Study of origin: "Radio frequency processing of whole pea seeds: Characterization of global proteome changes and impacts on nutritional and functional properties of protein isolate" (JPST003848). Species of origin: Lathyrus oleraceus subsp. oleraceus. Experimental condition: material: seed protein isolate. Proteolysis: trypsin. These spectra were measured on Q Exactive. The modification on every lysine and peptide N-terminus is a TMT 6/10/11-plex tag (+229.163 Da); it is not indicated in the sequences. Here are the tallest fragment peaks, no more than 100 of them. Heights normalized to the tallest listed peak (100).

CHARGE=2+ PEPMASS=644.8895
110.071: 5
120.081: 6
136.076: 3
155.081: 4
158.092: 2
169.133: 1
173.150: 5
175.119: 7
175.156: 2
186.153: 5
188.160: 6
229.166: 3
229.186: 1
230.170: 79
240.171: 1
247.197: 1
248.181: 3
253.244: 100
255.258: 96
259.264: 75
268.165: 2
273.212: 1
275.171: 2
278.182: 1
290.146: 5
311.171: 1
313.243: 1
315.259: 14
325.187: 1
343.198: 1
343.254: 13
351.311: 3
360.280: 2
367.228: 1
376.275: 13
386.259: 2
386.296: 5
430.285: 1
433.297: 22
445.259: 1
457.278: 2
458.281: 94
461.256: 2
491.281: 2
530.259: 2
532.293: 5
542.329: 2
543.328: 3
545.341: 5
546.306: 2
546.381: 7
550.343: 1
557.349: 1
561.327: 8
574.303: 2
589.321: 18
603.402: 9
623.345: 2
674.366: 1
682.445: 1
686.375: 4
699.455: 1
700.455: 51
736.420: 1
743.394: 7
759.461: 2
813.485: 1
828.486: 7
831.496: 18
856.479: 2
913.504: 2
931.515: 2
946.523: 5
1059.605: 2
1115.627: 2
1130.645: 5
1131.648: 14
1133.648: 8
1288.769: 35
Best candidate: LDMPGLGK
Confidence: very strong
Chemical formula: C52[13C]8H103N11[15N]2O15S
Intensity explained: 49%
Cleavages seen: 7 of 7
Neutral mass: 1287.764 Da
Order not shown by the fragments: none
Peak assignments: cleaved tag (230.170) | int(PGL) (268.165) | a1 (315.259) | int(PGLG) (325.187) | b1 (343.254) | y1 (376.275) | a2 (430.285) | y2 (433.297) | b2 (458.281) | y3 (546.381) | a3 (561.327) | b3 (589.321) | y4 (603.402) | b4 (686.375) | y5 (700.455) | b5 (743.394) | a6 (828.486) | y6 (831.496) | b6 (856.479) | b7 (913.504) | y7 (946.523) | p (1288.769)